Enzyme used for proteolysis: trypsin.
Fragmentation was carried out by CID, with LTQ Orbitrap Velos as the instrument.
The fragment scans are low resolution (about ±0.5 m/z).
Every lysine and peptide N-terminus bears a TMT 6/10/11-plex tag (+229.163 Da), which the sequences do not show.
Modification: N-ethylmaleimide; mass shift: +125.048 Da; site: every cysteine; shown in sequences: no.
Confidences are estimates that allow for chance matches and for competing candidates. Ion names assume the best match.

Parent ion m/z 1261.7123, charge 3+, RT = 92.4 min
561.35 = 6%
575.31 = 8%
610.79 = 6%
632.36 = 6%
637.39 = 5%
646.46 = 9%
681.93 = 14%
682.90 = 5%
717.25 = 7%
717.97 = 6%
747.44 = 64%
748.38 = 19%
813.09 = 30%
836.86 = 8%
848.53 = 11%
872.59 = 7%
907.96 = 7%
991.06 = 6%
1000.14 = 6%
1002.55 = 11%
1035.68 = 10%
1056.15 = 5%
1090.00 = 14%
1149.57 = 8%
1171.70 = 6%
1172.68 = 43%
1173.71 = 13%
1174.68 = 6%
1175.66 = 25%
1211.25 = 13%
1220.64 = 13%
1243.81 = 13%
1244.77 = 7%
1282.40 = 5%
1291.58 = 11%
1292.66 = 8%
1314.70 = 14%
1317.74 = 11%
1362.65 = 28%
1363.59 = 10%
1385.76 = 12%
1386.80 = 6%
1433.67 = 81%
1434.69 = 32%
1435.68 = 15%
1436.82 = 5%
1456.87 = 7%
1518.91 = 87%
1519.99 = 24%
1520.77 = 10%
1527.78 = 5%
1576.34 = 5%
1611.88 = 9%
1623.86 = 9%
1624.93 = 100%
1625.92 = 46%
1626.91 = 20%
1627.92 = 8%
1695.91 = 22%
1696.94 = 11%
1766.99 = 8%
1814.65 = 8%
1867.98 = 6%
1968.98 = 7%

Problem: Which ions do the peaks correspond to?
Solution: 1172.68 [y7], 1243.81 [y8], 1314.70 [y9], 1385.76 [y10], 1456.87 [y11], 1527.78 [y12], 1624.93 [y13], 813.09 [y13++], 1695.91 [y14], 848.53 [y14++], 1766.99 [y15], 1867.98 [y16], 1968.98 [y17], 1056.15 [y19++], 1175.66 [y22++], 1211.25 [y23++], 1282.40 [y25++], 1317.74 [y26++], 1518.91 [y30++], 1576.34 [y31++], 1611.88 [y32++], 561.35 [b3], 632.36 [b4], 747.44 [b5], 1002.55 [b8], 1149.57 [b9], 575.31 [b9++], 1220.64 [b10], 610.79 [b10++], 1291.58 [b11], 646.46 [b11++], 1362.65 [b12], 681.93 [b12++], 1433.67 [b13], 836.86 [b16++], 872.59 [b17++], 907.96 [b18++], 1000.14 [b20-H2O++], 1035.68 [b21-H2O++], 748.38 [b5 M+1], 1173.71 [y7 M+1], 1244.77 [y8 M+1], 1292.66 [b11 M+1], 1363.59 [b12 M+1], 1386.80 [y10 M+1], 1434.69 [b13 M+1], 1625.92 [y13 M+1], 1696.94 [y14 M+1]

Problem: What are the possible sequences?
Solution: AFLADPSAFAAAAPAAAATTAAPAAAAAPAKAEAK (confidence 0.99)